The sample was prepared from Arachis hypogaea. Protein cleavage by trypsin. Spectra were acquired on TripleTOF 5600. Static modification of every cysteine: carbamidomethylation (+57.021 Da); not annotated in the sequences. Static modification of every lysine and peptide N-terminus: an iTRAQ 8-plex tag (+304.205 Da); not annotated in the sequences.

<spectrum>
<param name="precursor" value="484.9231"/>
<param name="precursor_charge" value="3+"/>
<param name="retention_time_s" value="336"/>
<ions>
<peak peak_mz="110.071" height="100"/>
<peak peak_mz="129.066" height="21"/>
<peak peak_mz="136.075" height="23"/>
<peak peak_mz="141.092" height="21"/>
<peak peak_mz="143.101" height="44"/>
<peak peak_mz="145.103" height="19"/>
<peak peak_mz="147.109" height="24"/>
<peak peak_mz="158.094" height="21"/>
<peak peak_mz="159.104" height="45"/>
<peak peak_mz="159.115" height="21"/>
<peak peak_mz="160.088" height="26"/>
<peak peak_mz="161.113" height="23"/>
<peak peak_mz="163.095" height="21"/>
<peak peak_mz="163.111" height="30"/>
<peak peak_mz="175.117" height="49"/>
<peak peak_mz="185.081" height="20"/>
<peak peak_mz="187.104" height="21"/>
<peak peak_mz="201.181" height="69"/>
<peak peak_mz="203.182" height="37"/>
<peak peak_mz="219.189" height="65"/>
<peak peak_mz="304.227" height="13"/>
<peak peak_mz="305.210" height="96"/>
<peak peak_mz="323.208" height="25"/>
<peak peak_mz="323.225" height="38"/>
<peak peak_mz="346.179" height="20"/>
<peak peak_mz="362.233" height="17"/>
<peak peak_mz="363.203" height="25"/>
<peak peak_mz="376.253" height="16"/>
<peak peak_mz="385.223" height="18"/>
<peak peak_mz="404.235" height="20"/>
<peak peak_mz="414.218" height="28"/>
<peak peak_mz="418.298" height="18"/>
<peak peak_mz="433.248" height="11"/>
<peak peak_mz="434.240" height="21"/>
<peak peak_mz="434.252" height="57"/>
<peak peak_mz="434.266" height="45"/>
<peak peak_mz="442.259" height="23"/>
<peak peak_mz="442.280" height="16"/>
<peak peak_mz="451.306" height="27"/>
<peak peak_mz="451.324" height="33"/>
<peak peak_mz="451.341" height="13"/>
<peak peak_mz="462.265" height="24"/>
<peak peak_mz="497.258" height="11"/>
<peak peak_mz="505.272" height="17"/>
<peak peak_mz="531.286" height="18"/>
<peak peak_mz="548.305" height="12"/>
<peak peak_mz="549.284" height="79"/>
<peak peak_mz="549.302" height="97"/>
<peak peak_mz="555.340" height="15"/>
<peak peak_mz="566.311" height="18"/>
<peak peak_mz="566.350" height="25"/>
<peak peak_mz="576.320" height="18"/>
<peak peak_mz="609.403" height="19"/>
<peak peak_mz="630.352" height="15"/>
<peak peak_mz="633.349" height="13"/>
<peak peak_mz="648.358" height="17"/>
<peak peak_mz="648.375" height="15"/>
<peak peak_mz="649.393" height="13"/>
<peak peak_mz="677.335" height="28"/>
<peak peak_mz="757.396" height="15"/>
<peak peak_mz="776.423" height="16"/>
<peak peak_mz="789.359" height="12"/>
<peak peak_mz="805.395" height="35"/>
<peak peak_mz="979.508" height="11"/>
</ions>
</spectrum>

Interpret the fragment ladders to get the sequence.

For precursor m/z 484.9231 and charge 3+: neutral mass 1451.747 Da.

Start at 19.018 (water plus a proton) and follow the y series from the C-terminus:
y1 175.117: +156.099 = R
y3 363.203: +188.086 = maybe S + T; order not shown
y4 462.265: +99.062 = V
y5 549.302: +87.037 = S
y6 648.375: +99.073 = V
y7 776.423: +128.048 = Q
The gap from the last y ion to the whole peptide (MH+) is 676.33, which corresponds to a stretch of undetermined residues

Reading from the N-terminal end, the b series starts at a proton (1.007):
b1 434.252: +433.245 = E with the terminal +304.21
b2 549.284: +115.032 = D
b3 677.335: +128.051 = Q
b4 805.395: +128.060 = Q

Putting the steps together: EDQQVSV<gap 188.086>R. This is not a full sequence.

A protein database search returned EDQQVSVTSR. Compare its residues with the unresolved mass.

Gap 188.086 -> TS (188.080)
Calculated mass 1451.752 Da; observed 1451.747 Da.

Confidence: 0.99
What each peak is: y_1+ (175.12) | y_3+ (363.20) | y_4+ (462.27) | y_5+ (549.30) | y_6+ (648.38) | y_7+ (776.42) | b_1+ (434.25) | b_2+ (549.28) | b_3+ (677.34) | b_4+ (805.40) | y_1-NH3+ (158.09) | y_3-NH3+ (346.18) | y_5-H2O+ (531.29) | y_6-H2O+ (630.35) | tag ion (305.21)